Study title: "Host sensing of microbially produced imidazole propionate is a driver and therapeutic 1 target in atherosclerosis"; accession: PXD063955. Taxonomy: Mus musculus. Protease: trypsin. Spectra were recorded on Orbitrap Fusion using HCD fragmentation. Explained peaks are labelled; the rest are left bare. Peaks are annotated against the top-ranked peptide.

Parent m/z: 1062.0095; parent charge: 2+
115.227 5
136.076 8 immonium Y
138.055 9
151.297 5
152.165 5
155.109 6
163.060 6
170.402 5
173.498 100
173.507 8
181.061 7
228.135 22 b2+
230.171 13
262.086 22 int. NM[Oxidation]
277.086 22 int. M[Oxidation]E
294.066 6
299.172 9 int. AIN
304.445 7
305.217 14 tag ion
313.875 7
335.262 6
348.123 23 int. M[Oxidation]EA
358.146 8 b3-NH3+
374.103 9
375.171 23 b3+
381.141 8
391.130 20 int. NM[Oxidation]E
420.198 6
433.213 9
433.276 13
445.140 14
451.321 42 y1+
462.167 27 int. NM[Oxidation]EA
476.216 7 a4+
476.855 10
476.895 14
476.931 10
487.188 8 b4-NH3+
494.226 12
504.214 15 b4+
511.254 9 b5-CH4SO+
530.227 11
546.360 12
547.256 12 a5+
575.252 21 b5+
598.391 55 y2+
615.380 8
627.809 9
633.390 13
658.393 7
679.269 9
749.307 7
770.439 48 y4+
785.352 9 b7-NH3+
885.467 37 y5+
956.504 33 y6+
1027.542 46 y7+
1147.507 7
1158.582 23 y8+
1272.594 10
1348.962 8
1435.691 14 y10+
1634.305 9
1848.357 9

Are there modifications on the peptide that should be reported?
Yes, this peptide has oxidation on M3 and a TMTpro tag on K16.

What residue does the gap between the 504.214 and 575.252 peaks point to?
The observed gap, 71.038, agrees with the residue mass of alanine (A), 71.037.

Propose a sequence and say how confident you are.
LNM[Oxidation]EAINYMAADGDFK[TMTpro] (0.99)

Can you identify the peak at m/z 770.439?
Assignment for m/z 770.439: y4+, i.e. the last 4 residues (GDFK), charge 1+.